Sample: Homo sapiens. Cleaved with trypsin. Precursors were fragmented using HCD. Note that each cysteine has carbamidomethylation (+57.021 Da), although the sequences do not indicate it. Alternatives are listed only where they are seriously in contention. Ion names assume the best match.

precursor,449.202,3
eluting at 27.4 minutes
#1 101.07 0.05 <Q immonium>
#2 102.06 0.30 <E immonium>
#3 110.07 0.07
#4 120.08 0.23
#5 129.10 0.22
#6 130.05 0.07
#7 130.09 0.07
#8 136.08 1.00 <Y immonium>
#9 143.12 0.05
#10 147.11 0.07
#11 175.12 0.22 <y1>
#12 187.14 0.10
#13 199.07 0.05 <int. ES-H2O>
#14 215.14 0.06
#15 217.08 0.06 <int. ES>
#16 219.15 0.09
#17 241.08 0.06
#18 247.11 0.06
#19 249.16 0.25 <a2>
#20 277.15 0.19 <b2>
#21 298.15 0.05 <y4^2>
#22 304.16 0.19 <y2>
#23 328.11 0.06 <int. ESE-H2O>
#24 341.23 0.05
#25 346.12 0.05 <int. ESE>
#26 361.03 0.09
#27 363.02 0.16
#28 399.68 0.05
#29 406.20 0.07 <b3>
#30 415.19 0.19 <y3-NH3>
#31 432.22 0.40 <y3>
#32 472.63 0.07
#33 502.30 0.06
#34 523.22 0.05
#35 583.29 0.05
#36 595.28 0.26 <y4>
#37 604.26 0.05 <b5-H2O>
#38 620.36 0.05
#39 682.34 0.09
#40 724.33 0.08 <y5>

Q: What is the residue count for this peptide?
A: It has 10 residues.

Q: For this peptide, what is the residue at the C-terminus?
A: Arginine, R.

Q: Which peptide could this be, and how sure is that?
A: {"YLESEEYQER": "99%"}

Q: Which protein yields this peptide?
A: Small ribosomal subunit protein mS40 (MRPS18B, Q9Y676), residues 58 to 67.

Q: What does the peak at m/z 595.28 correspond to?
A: m/z 595.28: y4, the last 4 residues (YQER), charge 1+.

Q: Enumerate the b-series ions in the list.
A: b2 and b3.